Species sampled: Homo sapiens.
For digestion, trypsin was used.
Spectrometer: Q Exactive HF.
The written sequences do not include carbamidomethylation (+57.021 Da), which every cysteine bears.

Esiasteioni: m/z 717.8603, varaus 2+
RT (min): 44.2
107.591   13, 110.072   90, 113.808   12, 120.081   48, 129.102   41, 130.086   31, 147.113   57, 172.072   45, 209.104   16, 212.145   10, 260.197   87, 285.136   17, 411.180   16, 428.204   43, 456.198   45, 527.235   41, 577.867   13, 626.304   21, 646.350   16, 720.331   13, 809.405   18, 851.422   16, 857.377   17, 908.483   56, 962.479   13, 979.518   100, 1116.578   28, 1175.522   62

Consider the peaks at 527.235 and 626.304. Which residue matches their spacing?
The gap amounts to 99.069; the matching residue is valine (V) at residue mass 99.068.

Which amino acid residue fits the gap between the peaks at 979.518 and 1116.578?
For a gap of 137.060, the match is histidine (H), with residue mass 137.059.

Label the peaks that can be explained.
147.11 y1; 260.20 y2; 646.35 y5; 908.48 y7; 979.52 y8; 1116.58 y9; 172.07 b2; 456.20 b4; 527.24 b5; 626.30 b6; 1175.52 b10; 129.10 y1-H2O; 130.09 y1-NH3; 428.20 a4; 209.10 internal HA; 285.14 internal FH; 110.07 Imm-H; 120.08 Imm-F

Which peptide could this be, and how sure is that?
GNFHAVYRDDLK
Assignment confidence: very high